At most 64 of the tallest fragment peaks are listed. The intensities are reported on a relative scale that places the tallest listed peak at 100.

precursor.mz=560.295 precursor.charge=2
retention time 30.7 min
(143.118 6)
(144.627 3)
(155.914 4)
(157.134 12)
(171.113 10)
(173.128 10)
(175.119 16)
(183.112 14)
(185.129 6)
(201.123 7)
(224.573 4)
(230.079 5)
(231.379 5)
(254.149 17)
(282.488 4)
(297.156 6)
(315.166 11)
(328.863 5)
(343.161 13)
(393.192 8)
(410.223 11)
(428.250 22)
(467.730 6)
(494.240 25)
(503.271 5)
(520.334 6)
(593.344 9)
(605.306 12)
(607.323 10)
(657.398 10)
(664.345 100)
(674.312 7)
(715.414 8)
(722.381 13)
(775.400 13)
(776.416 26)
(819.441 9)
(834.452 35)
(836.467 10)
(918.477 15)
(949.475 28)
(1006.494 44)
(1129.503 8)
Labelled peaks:
m/z 143.118: a2
m/z 171.113: b2
m/z 175.119: y1
m/z 230.079: int(GDG)
m/z 315.166: a4
m/z 343.161: b4
m/z 393.192: y3
m/z 494.240: y4
m/z 607.323: y5
m/z 664.345: y6
m/z 834.452: y8
m/z 949.475: y9
m/z 1006.494: y10
Top candidate: LGDGLGLTMSR (confidence 0.99)
PTMs: none | Formula: C46H82N14O16S | Calculated monoisotopic mass: 1118.5754 Da | Bond coverage: 9 of 10 | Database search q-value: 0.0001 | Measured neutral mass: 1118.575 Da

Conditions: The sample originates from Arabidopsis thaliana. Sample details: strain: PSB-D; material: cell suspension culture. The peptides result from digestion with trypsin. Spectrometer: Q Exactive.